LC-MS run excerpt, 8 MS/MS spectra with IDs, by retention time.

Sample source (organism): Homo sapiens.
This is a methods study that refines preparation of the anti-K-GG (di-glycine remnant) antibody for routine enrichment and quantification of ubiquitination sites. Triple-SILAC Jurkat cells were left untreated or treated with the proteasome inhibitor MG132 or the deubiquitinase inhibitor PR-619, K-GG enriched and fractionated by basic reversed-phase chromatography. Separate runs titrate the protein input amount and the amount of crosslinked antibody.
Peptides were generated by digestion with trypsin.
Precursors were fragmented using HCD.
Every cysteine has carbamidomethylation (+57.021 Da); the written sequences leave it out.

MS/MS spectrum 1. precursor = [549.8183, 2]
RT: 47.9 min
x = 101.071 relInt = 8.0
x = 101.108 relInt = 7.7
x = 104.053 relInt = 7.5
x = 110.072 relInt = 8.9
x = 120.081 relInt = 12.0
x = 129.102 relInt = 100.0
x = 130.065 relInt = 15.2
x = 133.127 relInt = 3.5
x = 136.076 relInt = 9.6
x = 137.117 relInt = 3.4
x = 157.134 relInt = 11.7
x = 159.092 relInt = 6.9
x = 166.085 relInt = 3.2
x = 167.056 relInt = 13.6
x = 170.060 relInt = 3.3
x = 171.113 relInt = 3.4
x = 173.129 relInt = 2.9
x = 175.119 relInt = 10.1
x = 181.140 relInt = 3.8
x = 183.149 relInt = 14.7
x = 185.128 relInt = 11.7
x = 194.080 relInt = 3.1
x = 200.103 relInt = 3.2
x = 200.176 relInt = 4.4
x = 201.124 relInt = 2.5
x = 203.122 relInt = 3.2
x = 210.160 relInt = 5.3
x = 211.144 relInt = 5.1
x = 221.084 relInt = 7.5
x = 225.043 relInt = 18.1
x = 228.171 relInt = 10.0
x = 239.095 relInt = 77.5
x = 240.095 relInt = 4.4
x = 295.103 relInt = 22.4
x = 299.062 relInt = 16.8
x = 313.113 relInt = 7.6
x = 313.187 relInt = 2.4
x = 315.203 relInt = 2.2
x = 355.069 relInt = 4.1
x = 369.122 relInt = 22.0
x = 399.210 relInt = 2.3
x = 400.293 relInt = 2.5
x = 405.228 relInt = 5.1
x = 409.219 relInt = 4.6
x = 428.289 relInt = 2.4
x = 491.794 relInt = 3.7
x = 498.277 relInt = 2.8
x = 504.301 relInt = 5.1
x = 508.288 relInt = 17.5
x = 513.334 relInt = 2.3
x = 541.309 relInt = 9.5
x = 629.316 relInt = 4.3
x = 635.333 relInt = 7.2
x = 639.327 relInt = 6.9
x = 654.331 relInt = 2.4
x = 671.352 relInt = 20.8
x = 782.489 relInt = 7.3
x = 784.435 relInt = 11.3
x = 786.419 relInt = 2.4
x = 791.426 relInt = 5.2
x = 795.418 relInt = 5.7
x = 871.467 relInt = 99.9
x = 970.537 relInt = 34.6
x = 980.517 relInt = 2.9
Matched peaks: 175.119: y(1) | 508.288: y(4) | 671.352: y(5) | 784.435: y(6) | 871.467: y(7) | 970.537: y(8) | 228.171: b(2) | 315.203: b(3) | 428.289: b(4) | 654.331: y(5)-NH3 | 210.160: b(2)-H2O | 211.144: b(2)-NH3 | 101.108: a(1) | 200.176: a(2) | 400.293: a(4) | 541.309: precursor-NH3++ | 136.076: imm(Y)
Shortlist: {"KVSLYGYLR": "99%"}
Error: -1.2 ppm; Organism: Homo sapiens; Measured neutral mass: 1097.622 Da

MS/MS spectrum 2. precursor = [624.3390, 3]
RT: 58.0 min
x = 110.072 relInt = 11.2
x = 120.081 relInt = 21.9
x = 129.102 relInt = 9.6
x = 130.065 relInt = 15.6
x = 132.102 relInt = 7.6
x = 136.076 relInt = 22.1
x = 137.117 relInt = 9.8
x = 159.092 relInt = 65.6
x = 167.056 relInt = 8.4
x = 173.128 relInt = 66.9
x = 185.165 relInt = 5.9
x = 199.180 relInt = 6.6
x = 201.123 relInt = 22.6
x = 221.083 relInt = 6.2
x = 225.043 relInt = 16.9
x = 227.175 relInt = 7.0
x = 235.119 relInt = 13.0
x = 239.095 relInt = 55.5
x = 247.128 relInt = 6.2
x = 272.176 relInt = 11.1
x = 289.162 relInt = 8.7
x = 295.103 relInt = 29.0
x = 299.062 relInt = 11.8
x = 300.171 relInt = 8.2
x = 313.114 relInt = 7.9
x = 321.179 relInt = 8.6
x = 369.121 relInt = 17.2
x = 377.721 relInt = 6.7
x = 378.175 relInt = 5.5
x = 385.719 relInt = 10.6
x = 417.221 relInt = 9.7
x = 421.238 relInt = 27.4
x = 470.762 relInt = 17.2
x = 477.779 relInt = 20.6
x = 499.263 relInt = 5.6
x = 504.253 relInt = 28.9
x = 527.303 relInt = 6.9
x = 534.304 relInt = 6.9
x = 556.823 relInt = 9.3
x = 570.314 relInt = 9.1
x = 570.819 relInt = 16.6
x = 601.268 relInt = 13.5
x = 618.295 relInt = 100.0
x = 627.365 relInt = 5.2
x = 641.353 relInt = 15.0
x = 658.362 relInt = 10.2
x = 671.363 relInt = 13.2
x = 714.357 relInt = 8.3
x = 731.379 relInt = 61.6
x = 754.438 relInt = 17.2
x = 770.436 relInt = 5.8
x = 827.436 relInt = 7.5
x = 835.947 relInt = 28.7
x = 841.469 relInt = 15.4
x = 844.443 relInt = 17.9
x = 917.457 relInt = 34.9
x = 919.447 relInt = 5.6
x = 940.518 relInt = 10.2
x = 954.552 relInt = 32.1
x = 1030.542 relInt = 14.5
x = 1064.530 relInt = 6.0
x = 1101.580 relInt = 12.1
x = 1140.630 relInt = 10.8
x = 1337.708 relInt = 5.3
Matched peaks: 289.162: y(3) | 417.221: y(4) | 504.253: y(5) | 618.295: y(6) | 731.379: y(7) | 917.457: y(8) | 1030.542: y(9) | 1101.580: y(10) | 1337.708: y(12) | 835.947: y(15)++ | 201.123: b(2) | 534.304: b(5) | 671.363: b(6) | 770.436: b(7) | 385.719: b(7)++ | 841.469: b(8) | 421.238: b(8)++ | 954.552: b(9) | 477.779: b(9)++ | 1140.630: b(10) | 570.819: b(10)++ | 627.365: b(11)++ | 601.268: y(6)-NH3 | 714.357: y(7)-NH3 | 827.436: y(15)-NH3++ | 173.128: a(2) | 235.119: int. PH | 272.176: int. LW-CO | 300.171: int. LW | 570.314: int. PHVHV | 641.353: int. PHVHVA | 110.072: imm(H) | 159.092: imm(W)
Shortlist: {"SLPHVHVALWINSQGGR": "99%"}
Error: -0.5 ppm; Organism: Homo sapiens; Measured neutral mass: 1869.995 Da

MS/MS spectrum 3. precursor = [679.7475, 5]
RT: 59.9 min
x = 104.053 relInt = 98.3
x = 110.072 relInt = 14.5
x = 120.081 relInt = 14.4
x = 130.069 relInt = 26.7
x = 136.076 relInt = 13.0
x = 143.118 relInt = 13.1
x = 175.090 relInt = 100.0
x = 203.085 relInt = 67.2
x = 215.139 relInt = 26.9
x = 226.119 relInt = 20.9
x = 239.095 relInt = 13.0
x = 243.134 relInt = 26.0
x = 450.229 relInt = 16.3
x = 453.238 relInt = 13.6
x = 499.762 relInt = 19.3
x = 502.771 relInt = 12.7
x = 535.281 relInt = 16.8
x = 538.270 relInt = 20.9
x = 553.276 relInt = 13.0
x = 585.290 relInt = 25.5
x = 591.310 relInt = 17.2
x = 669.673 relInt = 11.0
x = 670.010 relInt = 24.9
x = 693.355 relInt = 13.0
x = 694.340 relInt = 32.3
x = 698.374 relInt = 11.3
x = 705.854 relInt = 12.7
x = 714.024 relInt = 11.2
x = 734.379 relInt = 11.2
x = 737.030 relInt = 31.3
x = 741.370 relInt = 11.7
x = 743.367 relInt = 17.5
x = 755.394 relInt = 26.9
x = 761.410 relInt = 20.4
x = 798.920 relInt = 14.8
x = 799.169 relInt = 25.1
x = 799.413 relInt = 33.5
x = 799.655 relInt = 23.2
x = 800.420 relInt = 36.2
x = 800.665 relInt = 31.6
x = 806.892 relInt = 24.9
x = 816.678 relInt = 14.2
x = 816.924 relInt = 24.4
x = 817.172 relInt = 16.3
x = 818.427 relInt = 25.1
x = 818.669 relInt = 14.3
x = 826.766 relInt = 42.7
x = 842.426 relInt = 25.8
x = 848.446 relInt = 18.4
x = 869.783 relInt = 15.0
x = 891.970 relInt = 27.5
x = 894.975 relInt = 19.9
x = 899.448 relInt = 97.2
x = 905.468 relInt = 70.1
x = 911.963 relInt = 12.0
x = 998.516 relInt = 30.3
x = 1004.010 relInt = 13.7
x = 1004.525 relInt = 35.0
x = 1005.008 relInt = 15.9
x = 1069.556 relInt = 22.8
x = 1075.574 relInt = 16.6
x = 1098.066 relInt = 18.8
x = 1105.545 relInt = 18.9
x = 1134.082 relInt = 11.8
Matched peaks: 585.290: y(4) | 698.374: y(5) | 755.394: y(6) | 842.426: y(7) | 899.448: y(8) | 450.229: y(8)++ | 998.516: y(9) | 499.762: y(9)++ | 1069.556: y(10) | 535.281: y(10)++ | 891.970: y(17)++ | 1004.525: y(19)++ | 203.085: b(2) | 694.340: b(12)++ | 806.892: b(14)++ | 538.270: b(14)+++ | 911.963: b(16)++ | 714.024: b(19)+++ | 1105.545: b(20)-NH3++ | 175.090: a(2) | 226.119: int. PQ | 104.053: imm(M) | 110.072: imm(H) | 120.081: imm(F)
Shortlist: {"MASQFQIHHLGHPQPILM[Oxidation]GSVAVGSGLSWHR": "90%"}
Error: +1.1 ppm; Organism: Homo sapiens; Measured neutral mass: 3393.701 Da

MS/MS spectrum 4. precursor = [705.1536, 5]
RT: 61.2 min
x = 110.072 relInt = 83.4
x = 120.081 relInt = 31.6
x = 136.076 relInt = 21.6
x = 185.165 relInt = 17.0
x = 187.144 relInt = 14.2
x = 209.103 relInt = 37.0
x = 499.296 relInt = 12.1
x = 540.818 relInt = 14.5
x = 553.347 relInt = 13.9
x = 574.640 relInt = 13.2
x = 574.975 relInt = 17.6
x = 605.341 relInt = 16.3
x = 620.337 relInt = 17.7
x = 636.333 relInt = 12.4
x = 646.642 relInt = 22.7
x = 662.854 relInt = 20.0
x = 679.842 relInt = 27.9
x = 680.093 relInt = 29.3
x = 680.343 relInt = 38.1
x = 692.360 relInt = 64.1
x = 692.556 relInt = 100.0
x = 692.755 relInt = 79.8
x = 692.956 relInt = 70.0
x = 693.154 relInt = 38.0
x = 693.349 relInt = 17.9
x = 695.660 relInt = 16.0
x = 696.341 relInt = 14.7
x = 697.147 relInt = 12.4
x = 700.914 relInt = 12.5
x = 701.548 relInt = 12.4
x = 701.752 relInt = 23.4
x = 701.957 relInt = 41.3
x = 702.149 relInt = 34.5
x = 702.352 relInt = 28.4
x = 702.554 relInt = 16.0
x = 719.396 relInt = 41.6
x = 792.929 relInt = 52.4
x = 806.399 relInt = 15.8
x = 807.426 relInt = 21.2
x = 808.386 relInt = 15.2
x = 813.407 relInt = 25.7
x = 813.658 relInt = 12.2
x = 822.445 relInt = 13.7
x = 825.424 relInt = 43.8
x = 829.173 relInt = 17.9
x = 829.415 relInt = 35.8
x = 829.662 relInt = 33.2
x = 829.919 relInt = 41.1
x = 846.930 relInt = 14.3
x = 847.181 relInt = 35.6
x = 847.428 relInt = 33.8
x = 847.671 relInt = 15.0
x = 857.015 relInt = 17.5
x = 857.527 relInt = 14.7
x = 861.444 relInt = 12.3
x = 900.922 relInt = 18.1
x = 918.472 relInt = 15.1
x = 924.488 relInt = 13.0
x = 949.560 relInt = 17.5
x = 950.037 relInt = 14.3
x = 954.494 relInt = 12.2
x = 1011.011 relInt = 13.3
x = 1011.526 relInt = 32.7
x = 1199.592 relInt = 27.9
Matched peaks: 553.347: y(5) | 540.818: y(10)++ | 605.341: y(11)++ | 662.854: y(12)++ | 719.396: y(13)++ | 792.929: y(14)++ | 574.640: y(15)+++ | 918.472: y(17)++ | 636.333: y(18)+++ | 1011.011: y(19)++ | 209.103: b(2) | 806.399: b(7) | 808.386: b(13)++ | 900.922: b(16)++ | 646.642: b(17)+++ | 695.660: b(18)+++ | 949.560: y(9)-NH3 | 701.548: precursor-H2O^5 | 701.752: precursor-NH3^5 | 110.072: imm(H) | 120.081: imm(F) | 574.975: y(15)+++ iso1 | 701.957: precursor-NH3^5 iso1
Shortlist: {"HALM[Oxidation]SLHHCWVLNAGGHFIDENGSRLPAIPR": "90%"}
Error: -1.2 ppm; Organism: Homo sapiens; Measured neutral mass: 3520.732 Da

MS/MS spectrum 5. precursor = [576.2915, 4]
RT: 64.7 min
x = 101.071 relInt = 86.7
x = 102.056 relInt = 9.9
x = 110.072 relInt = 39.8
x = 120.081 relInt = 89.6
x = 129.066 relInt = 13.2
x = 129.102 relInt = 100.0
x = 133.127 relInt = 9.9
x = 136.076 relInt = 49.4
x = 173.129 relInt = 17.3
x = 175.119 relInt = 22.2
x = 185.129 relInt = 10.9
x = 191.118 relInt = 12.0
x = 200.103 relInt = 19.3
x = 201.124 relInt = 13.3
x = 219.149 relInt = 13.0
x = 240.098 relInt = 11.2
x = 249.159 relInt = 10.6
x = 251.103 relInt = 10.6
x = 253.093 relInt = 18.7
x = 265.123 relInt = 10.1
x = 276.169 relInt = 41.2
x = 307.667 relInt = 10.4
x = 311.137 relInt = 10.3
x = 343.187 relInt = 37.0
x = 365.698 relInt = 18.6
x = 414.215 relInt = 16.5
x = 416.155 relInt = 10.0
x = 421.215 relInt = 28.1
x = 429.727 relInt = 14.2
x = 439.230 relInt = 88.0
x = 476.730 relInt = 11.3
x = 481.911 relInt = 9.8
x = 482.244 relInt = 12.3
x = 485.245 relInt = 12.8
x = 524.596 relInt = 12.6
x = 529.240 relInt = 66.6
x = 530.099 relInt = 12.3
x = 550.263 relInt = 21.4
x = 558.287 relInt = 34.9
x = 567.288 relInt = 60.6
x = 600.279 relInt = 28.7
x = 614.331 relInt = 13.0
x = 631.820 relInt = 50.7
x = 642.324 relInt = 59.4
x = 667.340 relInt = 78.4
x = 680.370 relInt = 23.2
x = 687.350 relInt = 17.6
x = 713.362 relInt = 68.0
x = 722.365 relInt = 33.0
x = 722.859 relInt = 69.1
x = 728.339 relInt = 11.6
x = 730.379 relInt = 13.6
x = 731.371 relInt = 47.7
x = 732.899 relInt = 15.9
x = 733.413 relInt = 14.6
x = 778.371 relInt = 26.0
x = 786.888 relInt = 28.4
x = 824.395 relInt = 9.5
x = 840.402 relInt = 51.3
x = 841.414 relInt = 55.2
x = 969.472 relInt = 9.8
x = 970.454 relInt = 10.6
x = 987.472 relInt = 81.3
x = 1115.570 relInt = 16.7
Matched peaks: 175.119: y(1) | 276.169: y(2) | 439.230: y(3) | 567.288: y(4) | 680.370: y(5) | 840.402: y(6) | 987.472: y(7) | 1115.570: y(8) | 558.287: y(8)++ | 631.820: y(9)++ | 667.340: y(10)++ | 731.371: y(11)++ | 414.215: b(3) | 529.240: b(4) | 265.123: b(4)++ | 642.324: b(5) | 713.362: b(6) | 841.414: b(7) | 421.215: b(7)++ | 969.472: b(8) | 485.245: b(8)++ | 550.263: y(4)-NH3 | 970.454: y(7)-NH3 | 722.365: y(11)-H2O++ | 786.888: y(12)-NH3++ | 824.395: b(7)-NH3 | 476.730: b(8)-NH3++ | 249.159: a(2) | 614.331: a(5) | 185.129: int. IA | 200.103: int. AQ | 253.093: int. HD | 416.155: int. YHD | 101.071: imm(Q) | 110.072: imm(H) | 120.081: imm(F) | 136.076: imm(Y)
Shortlist: {"LYHDIAQQAFKFCLQYTR": "99%"}
Error: +0.2 ppm; Organism: Homo sapiens; Measured neutral mass: 2301.137 Da

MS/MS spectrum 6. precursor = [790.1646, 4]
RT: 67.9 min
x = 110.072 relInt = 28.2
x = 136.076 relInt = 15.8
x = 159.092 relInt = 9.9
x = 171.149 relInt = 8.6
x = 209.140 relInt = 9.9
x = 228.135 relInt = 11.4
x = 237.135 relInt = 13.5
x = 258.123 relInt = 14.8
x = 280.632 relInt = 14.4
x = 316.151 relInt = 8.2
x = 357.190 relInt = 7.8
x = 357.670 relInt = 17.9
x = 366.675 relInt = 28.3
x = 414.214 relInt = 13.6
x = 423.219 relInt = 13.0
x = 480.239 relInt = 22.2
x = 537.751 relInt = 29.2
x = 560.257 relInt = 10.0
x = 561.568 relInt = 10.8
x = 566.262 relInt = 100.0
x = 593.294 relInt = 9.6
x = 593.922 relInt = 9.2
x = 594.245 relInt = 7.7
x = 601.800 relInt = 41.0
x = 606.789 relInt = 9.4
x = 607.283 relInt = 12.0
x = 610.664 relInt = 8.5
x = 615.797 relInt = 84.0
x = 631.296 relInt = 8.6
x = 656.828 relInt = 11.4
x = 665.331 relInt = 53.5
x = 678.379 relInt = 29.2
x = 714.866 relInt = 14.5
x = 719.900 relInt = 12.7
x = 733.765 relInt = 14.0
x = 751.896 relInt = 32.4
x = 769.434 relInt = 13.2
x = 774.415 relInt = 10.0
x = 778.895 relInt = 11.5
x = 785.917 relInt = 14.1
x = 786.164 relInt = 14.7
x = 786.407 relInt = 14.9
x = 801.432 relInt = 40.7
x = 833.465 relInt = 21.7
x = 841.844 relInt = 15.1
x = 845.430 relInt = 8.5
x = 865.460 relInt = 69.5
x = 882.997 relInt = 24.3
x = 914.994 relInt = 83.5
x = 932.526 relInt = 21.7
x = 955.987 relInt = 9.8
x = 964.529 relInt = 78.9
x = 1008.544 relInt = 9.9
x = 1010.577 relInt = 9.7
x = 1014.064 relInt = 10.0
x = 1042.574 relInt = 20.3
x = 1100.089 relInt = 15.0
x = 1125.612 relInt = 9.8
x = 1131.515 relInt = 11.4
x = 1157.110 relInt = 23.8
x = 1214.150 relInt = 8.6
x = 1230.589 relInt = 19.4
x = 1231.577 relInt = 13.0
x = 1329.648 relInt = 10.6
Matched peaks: 678.379: y(12)++ | 751.896: y(13)++ | 801.432: y(14)++ | 865.460: y(15)++ | 914.994: y(16)++ | 964.529: y(17)++ | 1014.064: y(18)++ | 1042.574: y(19)++ | 1100.089: y(20)++ | 1157.110: y(21)++ | 237.135: b(2) | 560.257: b(5) | 280.632: b(5)++ | 631.296: b(6) | 316.151: b(6)++ | 366.675: b(7)++ | 845.430: b(8) | 423.219: b(8)++ | 480.239: b(9)++ | 537.751: b(10)++ | 1131.515: b(11) | 566.262: b(11)++ | 1230.589: b(12) | 615.797: b(12)++ | 1329.648: b(13) | 665.331: b(13)++ | 714.866: b(14)++ | 778.895: b(15)++ | 719.900: y(13)-CH4SO++ | 769.434: y(14)-CH4SO++ | 833.465: y(15)-CH4SO++ | 882.997: y(16)-CH4SO++ | 932.526: y(17)-CH4SO++ | 1010.577: y(19)-CH4SO++ | 357.670: b(7)-H2O++ | 414.214: b(8)-H2O++ | 606.789: b(12)-H2O++ | 607.283: b(12)-NH3++ | 209.140: a(2) | 228.135: int. LN | 110.072: imm(H)
Shortlist: {"HVDAHATLNDGVVVQVM[Oxidation]GLLSNNNQALRR": "99%"}
Error: +2.6 ppm; Organism: Homo sapiens; Measured neutral mass: 3156.629 Da

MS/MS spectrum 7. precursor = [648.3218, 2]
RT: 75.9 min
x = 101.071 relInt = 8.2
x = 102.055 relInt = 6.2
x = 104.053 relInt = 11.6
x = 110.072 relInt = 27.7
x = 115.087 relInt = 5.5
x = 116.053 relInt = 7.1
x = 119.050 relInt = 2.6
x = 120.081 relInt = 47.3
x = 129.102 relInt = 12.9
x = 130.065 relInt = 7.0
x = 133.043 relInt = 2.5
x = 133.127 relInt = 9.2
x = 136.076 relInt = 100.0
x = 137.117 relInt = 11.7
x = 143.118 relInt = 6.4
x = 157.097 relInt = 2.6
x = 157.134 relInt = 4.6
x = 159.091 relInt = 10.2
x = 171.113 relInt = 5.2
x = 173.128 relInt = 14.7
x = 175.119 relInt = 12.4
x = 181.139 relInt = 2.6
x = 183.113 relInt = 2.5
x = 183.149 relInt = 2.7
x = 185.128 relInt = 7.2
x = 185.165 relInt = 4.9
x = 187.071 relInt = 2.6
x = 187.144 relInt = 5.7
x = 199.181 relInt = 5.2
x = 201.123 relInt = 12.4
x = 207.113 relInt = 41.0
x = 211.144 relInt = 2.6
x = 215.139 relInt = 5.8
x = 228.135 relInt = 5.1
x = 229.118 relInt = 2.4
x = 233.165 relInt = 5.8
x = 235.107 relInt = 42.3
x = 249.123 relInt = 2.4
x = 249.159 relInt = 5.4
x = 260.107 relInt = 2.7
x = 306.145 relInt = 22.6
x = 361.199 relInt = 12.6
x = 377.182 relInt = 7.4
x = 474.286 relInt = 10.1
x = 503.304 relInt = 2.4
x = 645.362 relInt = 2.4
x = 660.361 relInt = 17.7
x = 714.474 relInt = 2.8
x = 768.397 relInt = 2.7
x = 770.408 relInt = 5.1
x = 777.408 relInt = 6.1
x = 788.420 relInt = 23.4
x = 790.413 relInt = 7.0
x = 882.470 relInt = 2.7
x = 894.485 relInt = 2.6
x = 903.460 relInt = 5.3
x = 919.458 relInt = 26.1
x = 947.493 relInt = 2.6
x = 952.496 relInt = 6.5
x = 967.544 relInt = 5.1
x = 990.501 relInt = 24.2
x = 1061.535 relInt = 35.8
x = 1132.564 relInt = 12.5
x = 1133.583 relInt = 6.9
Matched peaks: 175.119: y(1) | 361.199: y(2) | 474.286: y(3) | 660.361: y(4) | 788.420: y(5) | 919.458: y(6) | 990.501: y(7) | 1061.535: y(8) | 1132.564: y(9) | 235.107: b(2) | 306.145: b(3) | 377.182: b(4) | 207.113: a(2) | 260.107: int. MQ | 101.071: imm(Q) | 104.053: imm(M) | 136.076: imm(Y) | 159.091: imm(W)
Shortlist: {"YAAAMQWLWR": "99%"}
Error: +0.7 ppm; Organism: Homo sapiens; Measured neutral mass: 1294.629 Da

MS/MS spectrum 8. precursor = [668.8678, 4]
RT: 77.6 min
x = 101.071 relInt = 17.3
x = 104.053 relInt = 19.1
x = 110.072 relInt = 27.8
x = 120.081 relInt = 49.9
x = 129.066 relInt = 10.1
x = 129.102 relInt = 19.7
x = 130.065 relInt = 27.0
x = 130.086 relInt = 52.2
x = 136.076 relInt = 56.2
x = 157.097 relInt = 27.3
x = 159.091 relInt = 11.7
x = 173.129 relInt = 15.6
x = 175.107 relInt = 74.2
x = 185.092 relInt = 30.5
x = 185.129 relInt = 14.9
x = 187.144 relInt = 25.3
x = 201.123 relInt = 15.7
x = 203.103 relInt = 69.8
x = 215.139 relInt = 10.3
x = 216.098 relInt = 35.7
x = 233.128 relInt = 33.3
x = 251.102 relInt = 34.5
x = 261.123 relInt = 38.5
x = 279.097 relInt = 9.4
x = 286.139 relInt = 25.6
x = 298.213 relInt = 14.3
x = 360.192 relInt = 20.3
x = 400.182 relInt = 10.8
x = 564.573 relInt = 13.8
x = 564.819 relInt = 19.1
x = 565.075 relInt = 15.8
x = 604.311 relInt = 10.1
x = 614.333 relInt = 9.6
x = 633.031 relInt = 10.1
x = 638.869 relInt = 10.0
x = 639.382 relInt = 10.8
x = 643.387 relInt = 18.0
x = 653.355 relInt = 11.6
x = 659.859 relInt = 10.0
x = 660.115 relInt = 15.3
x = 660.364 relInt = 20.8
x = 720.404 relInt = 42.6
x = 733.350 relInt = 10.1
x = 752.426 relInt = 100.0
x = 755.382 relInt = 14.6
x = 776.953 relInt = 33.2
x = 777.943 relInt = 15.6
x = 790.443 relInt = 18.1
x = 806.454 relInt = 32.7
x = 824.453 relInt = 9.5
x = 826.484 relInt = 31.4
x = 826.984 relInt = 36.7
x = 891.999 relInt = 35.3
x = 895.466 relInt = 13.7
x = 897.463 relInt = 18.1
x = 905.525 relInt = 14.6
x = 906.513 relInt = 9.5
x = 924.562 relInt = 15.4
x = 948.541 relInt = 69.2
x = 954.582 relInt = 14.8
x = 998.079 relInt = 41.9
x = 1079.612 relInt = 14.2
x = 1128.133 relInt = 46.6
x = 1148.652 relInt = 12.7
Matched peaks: 643.387: y(5) | 806.454: y(6) | 905.525: y(7) | 1148.652: y(9) | 638.869: y(10)++ | 720.404: y(11)++ | 776.953: y(12)++ | 826.484: y(13)++ | 891.999: y(14)++ | 948.541: y(15)++ | 998.079: y(16)++ | 1079.612: y(17)++ | 1128.133: y(18)++ | 752.426: y(18)+++ | 790.443: y(19)+++ | 203.103: b(2) | 185.092: b(2)-H2O | 286.139: b(3)-H2O | 400.182: b(4)-H2O | 175.107: a(2) | 216.098: int. TN | 233.128: int. PY-CO | 261.123: int. PY | 360.192: int. PYV | 101.071: imm(Q) | 104.053: imm(M) | 136.076: imm(Y) | 826.984: y(13)++ iso1
Shortlist: {"TTTNPYVLMVLYKDKVYNIQIR": "99%"}
Error: +0.5 ppm; Organism: Homo sapiens; Measured neutral mass: 2671.442 Da